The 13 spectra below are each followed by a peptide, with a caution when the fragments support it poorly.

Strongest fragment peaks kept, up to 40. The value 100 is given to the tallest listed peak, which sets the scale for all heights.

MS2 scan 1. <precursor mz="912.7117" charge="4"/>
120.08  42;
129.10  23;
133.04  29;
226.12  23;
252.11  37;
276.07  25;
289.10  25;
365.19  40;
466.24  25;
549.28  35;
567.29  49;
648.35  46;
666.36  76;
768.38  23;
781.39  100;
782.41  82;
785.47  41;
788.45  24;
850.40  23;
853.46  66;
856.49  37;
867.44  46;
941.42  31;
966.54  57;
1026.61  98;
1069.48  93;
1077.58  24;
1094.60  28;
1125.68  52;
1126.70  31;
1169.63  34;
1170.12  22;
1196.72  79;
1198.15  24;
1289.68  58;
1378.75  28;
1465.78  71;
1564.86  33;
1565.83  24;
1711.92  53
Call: HNITTVDC(cam)QPSGPAGGMLVFVSGNLQLAGEQHALK picked at isotope +1, good
Monoisotopic mass: 3645.8032 Da | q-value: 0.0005
What each peak is:
- imm F, 120.08
- y1-H2O, 129.10
- imm C(cam), 133.04
- internal-QP, 226.12
- b2, 252.11
- internal-DC(cam), 276.07
- internal-C(cam)Q, 289.10
- b3, 365.19
- b4, 466.24
- b5-H2O, 549.28
- b5, 567.29
- b6-H2O, 648.35
- b6, 666.36
- b7, 781.39
- y7, 782.41
- y8, 853.46
- b8, 941.42
- y9, 966.54
- b9, 1069.48
- y10-NH3, 1077.58
- y10, 1094.60
- y26^2+, 1289.68
- y13, 1378.75
- y14, 1465.78
- y15, 1564.86
- y16, 1711.92

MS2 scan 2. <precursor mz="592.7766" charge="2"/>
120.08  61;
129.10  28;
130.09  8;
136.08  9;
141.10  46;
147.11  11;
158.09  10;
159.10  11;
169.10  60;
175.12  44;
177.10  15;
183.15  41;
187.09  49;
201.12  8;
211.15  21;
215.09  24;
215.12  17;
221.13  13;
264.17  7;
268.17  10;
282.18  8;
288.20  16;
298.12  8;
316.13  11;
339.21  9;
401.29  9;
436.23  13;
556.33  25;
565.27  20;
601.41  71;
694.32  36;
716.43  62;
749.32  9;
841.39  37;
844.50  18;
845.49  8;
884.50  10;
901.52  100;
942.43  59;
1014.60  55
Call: unassigned

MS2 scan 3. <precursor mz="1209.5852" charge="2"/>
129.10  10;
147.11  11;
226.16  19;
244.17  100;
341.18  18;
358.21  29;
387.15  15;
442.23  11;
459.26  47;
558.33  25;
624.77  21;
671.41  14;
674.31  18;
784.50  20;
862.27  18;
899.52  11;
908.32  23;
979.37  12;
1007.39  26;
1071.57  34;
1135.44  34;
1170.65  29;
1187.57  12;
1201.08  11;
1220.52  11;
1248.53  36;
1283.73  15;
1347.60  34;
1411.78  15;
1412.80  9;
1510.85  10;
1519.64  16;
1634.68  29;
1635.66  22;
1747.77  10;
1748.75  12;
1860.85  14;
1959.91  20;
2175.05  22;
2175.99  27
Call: M(ox)TTE(-h2o)C(cam)GTEVQIVGDDLLVTNPK, speculative; M(ox)TTEC(cam)GTE(-h2o)VQIVGDDLLVTNPK, speculative; M(ox)T(-h2o)TEC(cam)GTEVQIVGDDLLVTNPK, speculative; M(ox)TT(-h2o)EC(cam)GTEVQIVGDDLLVTNPK, speculative
What each peak is under the best match:
- y1-H2O, 129.10
- y1, 147.11
- y2-H2O, 226.16
- y2, 244.17
- y3-NH3, 341.18
- y3, 358.21
- internal-VGDD, 387.15
- y4-NH3, 442.23
- y4, 459.26
- y5, 558.33
- y6, 671.41
- y7, 784.50
- y8, 899.52
- b8, 908.32
- b9, 1007.39
- y10, 1071.57
- b10, 1135.44
- y11, 1170.65
- prec-NH3^2+, 1201.08
- b11, 1248.53
- y12, 1283.73
- b12, 1347.60
- y13, 1411.78
- y14, 1510.85
- b14, 1519.64
- b15, 1634.68
- b16, 1747.77
- b17, 1860.85
- b18, 1959.91

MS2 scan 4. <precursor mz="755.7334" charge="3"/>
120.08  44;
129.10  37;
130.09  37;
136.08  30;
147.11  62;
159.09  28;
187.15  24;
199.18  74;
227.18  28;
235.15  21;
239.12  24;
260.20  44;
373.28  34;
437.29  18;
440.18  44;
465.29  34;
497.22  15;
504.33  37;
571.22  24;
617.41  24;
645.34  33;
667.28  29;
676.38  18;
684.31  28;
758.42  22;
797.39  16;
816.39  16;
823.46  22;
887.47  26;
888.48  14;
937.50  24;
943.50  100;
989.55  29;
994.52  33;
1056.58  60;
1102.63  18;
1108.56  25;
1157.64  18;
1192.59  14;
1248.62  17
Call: IITHPNFNGNTLD(-h2o)NDIMLIK, tentative; IITHPNFNGNTLDND(-h2o)IMLIK, tentative
What each peak is under the best match:
- imm F, 120.08
- y1-H2O, 129.10
- y1-NH3, 130.09
- y1, 147.11
- y3^2+, 187.15
- a2, 199.18
- b2, 227.18
- internal-TH, 239.12
- y2, 260.20
- y3, 373.28
- a4, 437.29
- internal-LD(-h2o)ND, 440.18
- b4, 465.29
- y4, 504.33
- y5, 617.41
- b6, 676.38
- b15-NH3^2+, 816.39
- b7, 823.46
- b8, 937.50
- y8, 943.50
- b9, 994.52
- y9, 1056.58
- b10, 1108.56
- y10, 1157.64
- b11-NH3, 1192.59

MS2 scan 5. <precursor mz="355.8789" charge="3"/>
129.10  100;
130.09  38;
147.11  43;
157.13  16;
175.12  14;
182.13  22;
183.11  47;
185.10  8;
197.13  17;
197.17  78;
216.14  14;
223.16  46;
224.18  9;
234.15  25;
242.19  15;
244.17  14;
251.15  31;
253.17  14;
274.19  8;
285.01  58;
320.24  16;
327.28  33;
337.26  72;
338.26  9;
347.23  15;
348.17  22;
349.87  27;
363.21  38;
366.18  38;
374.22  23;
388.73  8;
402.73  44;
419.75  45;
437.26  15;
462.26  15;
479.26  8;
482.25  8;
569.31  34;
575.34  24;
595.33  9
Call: QVIRPGNGPK, firm
Monoisotopic mass: 1064.6091 Da | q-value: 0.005
What each peak is:
- y1-H2O, 129.10
- y1-NH3, 130.09
- y1, 147.11
- y2, 244.17
- prec-H2O^3+, 349.87
- y7^2+, 363.21
- b7-H2O^2+, 374.22
- b8-H2O^2+, 402.73
- y8^2+, 419.75
- y6, 569.31

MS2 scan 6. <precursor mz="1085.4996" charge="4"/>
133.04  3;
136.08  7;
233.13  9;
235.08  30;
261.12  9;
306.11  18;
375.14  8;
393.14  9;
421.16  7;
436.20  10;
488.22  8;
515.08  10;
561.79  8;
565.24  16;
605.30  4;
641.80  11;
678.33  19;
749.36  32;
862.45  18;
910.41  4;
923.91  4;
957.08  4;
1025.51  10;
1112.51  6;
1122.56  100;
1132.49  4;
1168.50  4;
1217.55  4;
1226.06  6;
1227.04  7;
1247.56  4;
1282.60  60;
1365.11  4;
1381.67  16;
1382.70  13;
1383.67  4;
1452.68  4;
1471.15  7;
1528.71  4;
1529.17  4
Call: M(ox)SASIVADTAQC(cam)FSTHHFAC(cam)LVGYGASAVC(cam)PYLALETC(cam)R picked at isotope +1, good
Monoisotopic mass: 4336.9472 Da | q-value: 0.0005
What each peak is:
- imm C(cam), 133.04
- imm Y, 136.08
- internal-PY-CO, 233.13
- b2, 235.08
- internal-PY, 261.12
- b3, 306.11
- b4-H2O, 375.14
- b4, 393.14
- internal-C(cam)PY, 421.16
- y3, 436.20
- b5-H2O, 488.22
- y9^2+, 561.79
- y4, 565.24
- b6, 605.30
- y10^2+, 641.80
- y5, 678.33
- y6, 749.36
- y7, 862.45
- y8, 1025.51
- y9, 1122.56
- b22-NH3^2+, 1217.55
- b22^2+, 1226.06
- y10, 1282.60
- y11, 1381.67
- b29^2+, 1528.71

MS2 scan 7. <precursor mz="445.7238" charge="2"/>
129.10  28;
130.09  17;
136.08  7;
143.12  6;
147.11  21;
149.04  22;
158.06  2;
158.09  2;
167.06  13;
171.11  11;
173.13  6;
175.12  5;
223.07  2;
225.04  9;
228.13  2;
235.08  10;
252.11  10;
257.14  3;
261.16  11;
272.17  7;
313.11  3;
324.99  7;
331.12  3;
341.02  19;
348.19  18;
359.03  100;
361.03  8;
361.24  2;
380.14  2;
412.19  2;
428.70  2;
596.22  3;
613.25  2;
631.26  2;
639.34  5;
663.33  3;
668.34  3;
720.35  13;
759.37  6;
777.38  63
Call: NHYDTIK, good
Monoisotopic mass: 889.4294 Da | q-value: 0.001 | Specificity: one end was not made by the enzyme
What each peak is:
- y1-H2O, 129.10
- y1-NH3, 130.09
- imm Y, 136.08
- y1, 147.11
- b2-NH3, 235.08
- b2, 252.11
- y3, 361.24
- b5, 631.26
- y5, 639.34
- y6-NH3, 759.37

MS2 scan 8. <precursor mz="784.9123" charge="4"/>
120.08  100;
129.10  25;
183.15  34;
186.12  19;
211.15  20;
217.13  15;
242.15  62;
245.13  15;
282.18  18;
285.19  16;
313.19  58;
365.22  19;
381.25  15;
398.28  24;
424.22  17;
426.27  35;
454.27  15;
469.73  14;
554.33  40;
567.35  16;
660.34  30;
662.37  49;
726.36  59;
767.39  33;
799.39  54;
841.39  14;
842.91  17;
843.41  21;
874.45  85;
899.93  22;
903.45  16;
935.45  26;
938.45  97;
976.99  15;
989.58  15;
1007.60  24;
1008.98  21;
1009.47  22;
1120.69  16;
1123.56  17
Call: AGLALQPIATALFANSPFTEGKPN(deam)GFLSM(ox)R, good
Monoisotopic mass: 3135.6063 Da | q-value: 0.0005
What each peak is:
- imm F, 120.08
- internal-PI-CO, 183.15
- internal-GK, 186.12
- internal-PI, 211.15
- internal-PF-CO, 217.13
- b3, 242.15
- internal-PF, 245.13
- internal-PIA, 282.18
- a4, 285.19
- b4, 313.19
- a5, 398.28
- b5, 426.27
- internal-PIATA, 454.27
- y8^2+, 469.73
- b6, 554.33
- internal-PIATAL, 567.35
- internal-PFTEGK, 660.34
- y6-CH4SO, 662.37
- y6, 726.36
- y14-CH4SO^2+, 767.39
- y14^2+, 799.39
- y7, 841.39
- y15^2+, 842.91
- y15^2+ M+1, 843.41
- y8-CH4SO, 874.45
- y16^2+, 899.93
- y17-CH4SO^2+, 903.45
- y17^2+, 935.45
- y8, 938.45
- y18-CH4SO^2+, 976.99
- b11-H2O, 989.58
- b11, 1007.60
- y18^2+, 1008.98
- b12, 1120.69
- y10, 1123.56

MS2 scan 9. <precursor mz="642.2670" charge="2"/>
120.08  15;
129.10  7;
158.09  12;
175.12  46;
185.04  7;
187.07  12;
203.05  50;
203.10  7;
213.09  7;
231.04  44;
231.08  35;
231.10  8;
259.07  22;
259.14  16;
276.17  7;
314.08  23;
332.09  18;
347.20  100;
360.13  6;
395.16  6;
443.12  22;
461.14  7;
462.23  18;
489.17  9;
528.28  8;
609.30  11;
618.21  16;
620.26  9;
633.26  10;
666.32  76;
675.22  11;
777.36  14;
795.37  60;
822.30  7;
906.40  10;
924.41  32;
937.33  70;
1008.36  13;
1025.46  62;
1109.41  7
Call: M(ox)E(-h2o)TEEGFDATR, good
Monoisotopic mass: 1282.5136 Da | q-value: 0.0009
What each peak is:
- imm F, 120.08
- y1-NH3, 158.09
- y1, 175.12
- internal-EG, 187.07
- internal-TE-CO, 203.10
- internal-E(-h2o)T, 213.09
- a2, 231.08
- internal-TE, 231.10
- b2, 259.07
- y2-NH3, 259.14
- y2, 276.17
- y3, 347.20
- y4, 462.23
- b4, 489.17
- y5, 609.30
- b5, 618.21
- prec-H2O^2+, 633.26
- y6, 666.32
- b6, 675.22
- y7-H2O, 777.36
- y7, 795.37
- b7, 822.30
- y8-H2O, 906.40
- y8, 924.41
- b8, 937.33
- b9, 1008.36
- y9, 1025.46
- b10, 1109.41

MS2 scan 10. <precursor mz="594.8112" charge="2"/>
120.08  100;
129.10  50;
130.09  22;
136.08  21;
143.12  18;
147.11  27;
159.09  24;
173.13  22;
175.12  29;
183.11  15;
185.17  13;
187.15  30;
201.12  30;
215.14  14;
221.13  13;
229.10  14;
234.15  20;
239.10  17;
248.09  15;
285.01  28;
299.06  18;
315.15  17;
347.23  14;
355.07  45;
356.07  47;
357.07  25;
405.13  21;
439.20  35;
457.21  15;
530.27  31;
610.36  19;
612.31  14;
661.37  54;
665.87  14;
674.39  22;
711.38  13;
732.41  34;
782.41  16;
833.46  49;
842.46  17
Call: C(pyrocam)IVTAGAWISK, fair
What each peak is:
- y1-H2O, 129.10
- y1-NH3, 130.09
- y1, 147.11
- imm W, 159.09
- a2, 229.10
- y2, 234.15
- internal-GAW, 315.15
- y3, 347.23
- b4-H2O, 439.20
- b4, 457.21
- y6, 661.37
- y7, 732.41
- y8, 833.46

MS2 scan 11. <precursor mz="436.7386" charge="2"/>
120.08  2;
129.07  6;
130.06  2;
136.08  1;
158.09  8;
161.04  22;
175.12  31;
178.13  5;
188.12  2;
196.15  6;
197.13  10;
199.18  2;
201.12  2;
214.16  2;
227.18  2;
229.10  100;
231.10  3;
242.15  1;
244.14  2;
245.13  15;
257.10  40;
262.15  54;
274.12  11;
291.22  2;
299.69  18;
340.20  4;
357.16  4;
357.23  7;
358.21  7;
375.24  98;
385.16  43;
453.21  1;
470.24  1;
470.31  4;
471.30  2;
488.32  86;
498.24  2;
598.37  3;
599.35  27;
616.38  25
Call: no peptide assigned

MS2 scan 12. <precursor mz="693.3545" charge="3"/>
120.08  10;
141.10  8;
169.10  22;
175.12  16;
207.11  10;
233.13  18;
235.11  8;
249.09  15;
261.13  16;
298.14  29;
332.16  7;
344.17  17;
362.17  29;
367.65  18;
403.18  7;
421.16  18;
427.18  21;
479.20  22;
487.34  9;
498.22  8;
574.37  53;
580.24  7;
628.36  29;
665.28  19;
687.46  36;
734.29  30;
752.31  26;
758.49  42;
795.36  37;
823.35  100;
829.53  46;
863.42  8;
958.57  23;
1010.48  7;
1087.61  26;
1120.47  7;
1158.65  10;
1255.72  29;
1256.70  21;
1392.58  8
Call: M(ox)GYAPFS(-h2o)APAEEAAISALKR, tentative
What each peak is:
- imm F, 120.08
- internal-AP-CO, 141.10
- internal-AP, 169.10
- y1, 175.12
- internal-YA-CO, 207.11
- internal-YA, 235.11
- internal-PAE, 298.14
- internal-YAP, 332.16
- b4-H2O, 421.16
- internal-PAEE, 427.18
- y4, 487.34
- internal-PAEEA, 498.22
- y5, 574.37
- y12^2+, 628.36
- b6-H2O, 665.28
- y6, 687.46
- b7-H2O, 734.29
- b7, 752.31
- y7, 758.49
- a8, 795.36
- b8, 823.35
- y8, 829.53
- y9, 958.57
- y10, 1087.61
- b11, 1120.47
- y11, 1158.65
- y12, 1255.72

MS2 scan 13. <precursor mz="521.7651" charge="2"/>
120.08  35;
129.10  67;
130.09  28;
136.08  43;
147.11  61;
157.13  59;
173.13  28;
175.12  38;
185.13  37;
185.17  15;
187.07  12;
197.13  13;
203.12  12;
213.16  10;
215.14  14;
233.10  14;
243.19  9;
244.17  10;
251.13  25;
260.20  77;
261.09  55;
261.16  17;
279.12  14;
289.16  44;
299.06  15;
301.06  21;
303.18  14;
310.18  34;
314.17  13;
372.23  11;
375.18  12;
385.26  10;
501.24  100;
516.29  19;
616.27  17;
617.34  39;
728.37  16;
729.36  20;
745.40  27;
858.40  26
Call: ALEIDPN(deam)NR, good; ALEIDPNN(deam)R, speculative
Monoisotopic mass: 1041.5091 Da | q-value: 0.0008
What each peak is under the best match:
- a2, 157.13
- y1, 175.12
- b2, 185.13
- y4^2+, 251.13
- y2, 289.16
- b3, 314.17
- y4, 501.24
- y5, 616.27
- y6, 729.36
- y7, 858.40

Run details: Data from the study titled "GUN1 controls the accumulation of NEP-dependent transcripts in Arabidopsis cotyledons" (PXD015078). Organism of origin: Arabidopsis thaliana. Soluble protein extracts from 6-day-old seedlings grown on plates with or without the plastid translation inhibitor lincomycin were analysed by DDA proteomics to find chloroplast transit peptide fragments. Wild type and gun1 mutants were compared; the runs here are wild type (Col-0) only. Proteolysis was carried out with trypsin. MS instrument: Q Exactive.